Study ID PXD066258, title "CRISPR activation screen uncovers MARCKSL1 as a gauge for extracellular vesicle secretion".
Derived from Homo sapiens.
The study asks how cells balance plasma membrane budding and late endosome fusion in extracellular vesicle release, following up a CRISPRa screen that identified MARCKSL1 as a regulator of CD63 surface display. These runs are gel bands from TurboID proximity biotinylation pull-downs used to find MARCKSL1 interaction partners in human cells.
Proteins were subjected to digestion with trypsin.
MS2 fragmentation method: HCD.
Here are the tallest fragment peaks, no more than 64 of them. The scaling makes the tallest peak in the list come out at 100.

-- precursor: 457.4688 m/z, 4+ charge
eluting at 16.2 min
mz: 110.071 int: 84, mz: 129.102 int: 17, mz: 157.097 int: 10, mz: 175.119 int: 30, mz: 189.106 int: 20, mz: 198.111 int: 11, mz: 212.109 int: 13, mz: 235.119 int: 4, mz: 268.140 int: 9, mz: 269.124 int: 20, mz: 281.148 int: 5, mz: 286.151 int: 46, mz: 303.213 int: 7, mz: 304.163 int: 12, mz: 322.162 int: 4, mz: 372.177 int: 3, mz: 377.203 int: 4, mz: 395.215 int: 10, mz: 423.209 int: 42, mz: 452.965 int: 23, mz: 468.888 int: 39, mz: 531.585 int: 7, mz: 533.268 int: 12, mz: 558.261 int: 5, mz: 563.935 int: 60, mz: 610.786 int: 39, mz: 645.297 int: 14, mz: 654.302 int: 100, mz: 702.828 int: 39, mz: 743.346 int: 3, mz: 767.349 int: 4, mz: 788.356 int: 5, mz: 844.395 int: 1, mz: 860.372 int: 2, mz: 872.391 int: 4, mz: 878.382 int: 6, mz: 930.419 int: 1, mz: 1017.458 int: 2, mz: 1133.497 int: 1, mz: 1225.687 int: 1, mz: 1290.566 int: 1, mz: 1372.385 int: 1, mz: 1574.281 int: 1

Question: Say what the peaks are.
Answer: y10++ (654.302); immonium H (110.071); b2 (286.151); b3 (423.209); y11++ (702.828); y11+++ (468.888); y9++ (610.786); y1 (175.119); prec-H2O++++ (452.965); b2-NH3 (269.124); y10-H2O++ (645.297); b3++ (212.109); y4 (533.268); y2 (304.163); a3 (395.215); b2-H2O (268.140); y7 (878.382); HP internal (235.119); PSWRSE internal (743.346); y8-NH3 (1017.458); y7-H2O (860.372); y10-NH3 (1290.566)

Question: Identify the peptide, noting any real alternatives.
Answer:
1. ERHPSWRSEETQER (prob. 99%)

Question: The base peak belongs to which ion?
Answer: m/z 654.302: y10++, the last 10 residues (SWRSEETQER), charge 2+.